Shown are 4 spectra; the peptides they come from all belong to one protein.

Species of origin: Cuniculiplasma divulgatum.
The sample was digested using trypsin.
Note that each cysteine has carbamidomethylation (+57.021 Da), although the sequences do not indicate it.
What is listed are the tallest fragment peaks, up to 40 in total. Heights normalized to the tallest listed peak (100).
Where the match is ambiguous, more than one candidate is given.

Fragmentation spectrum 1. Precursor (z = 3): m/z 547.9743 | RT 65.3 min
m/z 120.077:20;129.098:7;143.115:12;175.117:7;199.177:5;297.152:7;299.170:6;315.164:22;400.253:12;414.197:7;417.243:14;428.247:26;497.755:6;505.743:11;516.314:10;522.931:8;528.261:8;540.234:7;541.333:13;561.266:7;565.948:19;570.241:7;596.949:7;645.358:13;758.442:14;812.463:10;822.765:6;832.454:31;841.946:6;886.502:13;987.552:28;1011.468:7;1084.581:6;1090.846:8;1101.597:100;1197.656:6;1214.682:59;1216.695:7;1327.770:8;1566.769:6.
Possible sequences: {"ISNLLNTQIEVLER": "99%"}
Fragment annotation:
  175.117 y1
  417.243 y3
  516.314 y4
  645.358 y5
  758.442 y6
  886.502 y7
  987.552 y8
  1101.597 y9
  1214.682 y10
  1327.770 y11
  315.164 b3
  428.247 b4
  541.333 b5
  1084.581 y9-NH3
  1197.656 y10-NH3
  297.152 b3-H2O

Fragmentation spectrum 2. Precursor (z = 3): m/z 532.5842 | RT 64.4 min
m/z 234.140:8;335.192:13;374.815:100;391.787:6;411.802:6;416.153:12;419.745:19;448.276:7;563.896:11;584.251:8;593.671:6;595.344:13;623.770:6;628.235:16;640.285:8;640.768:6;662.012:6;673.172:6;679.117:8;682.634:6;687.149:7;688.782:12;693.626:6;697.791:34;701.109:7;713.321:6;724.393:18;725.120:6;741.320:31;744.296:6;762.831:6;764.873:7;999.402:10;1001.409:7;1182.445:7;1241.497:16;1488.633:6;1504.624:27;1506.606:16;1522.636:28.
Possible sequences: {"YDHPDIMEFITSK": "99%"}
Fragment annotation:
  335.192 y3
  448.276 y4
  595.344 y5
  724.393 y6
  416.153 b3
  628.235 b5
  741.320 b6
  1001.409 b8
  713.321 a6

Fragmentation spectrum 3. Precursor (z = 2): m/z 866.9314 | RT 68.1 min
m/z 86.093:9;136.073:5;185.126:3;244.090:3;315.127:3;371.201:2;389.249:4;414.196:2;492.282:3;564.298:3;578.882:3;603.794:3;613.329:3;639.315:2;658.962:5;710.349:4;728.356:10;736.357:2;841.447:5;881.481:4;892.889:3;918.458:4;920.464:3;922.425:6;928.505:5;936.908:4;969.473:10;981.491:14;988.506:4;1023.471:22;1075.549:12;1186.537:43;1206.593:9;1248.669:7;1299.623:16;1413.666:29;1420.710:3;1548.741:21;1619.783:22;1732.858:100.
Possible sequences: {"IAENVMSFLDLESHK": "99%"}
Fragment annotation:
  371.201 y3
  613.329 y5
  728.356 y6
  841.447 y7
  988.506 y8
  1075.549 y9
  1206.593 y10
  603.794 y10++
  710.349 y12++
  1548.741 y13
  1619.783 y14
  185.126 b2
  1732.858 p
  315.127 internal-AEN
  414.196 internal-AENV

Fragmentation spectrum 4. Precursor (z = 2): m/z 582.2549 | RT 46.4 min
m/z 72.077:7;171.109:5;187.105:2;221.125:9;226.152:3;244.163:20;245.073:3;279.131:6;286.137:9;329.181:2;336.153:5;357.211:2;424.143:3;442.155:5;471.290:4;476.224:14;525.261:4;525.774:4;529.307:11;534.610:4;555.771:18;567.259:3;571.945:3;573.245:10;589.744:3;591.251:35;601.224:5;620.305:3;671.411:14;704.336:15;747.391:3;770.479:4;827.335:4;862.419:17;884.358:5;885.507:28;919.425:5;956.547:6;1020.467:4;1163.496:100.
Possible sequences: {"EDNTIDWDR": "99%"}
Fragment annotation:
  476.224 y3
  591.251 y4
  704.336 y5
  919.425 y7
  245.073 b2
  573.245 b5
  442.155 b4-H2O
  1163.496 p
  329.181 internal-NTI

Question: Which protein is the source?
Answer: Vitamin B12-dependent ribonucleotide reductase (CPM_1941, A0A1N5WV52).

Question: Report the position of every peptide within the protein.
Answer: ISNLLNTQIEVLER (173-186), YDHPDIMEFITSK (334-346), EDNTIDWDR (459-467), IAENVMSFLDLESHK (529-543).

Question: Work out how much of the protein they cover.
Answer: In residues: 51 of 783, or 7%.